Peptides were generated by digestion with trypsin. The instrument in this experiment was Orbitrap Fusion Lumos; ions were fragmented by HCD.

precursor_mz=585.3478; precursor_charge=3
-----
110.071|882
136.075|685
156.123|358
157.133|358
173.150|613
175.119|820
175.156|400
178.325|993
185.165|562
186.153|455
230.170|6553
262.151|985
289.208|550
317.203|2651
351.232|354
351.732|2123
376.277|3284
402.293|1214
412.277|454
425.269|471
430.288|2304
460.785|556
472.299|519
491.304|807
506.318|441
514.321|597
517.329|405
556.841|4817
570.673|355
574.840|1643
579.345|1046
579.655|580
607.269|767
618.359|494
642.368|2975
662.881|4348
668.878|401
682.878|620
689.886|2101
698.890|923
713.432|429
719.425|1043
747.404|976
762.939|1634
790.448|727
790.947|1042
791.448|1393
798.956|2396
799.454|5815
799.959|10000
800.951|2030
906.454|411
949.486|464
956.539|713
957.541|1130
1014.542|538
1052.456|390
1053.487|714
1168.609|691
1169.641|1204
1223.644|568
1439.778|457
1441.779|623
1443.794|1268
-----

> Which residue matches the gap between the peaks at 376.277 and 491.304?
The two peaks differ by 115.027; this matches aspartate (D), residue mass 115.027.

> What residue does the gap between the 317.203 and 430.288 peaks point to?
That is a gap of 113.085, so it matches leucine or isoleucine (L/I) (residue mass 113.084).

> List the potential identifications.
[TMT6plex]-SLPDTYK[TMT6plex]DK[TMT6plex] (near certain)

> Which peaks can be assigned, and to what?
376.277 -> y1, 491.304 -> y2, 506.318 -> y4 2+, 556.841 -> y5 2+, 662.881 -> y7 2+, 719.425 -> y8 2+, 317.203 -> b1, 430.288 -> b2, 642.368 -> b4, 689.886 -> b8 2+, 412.277 -> b2-H2O, 289.208 -> a1, 402.293 -> a2, 579.345 -> precursor-H2O 3+, 949.486 -> int PDTYK[TMT6plex]D, 136.075 -> immonium Y, 230.170 -> whole tag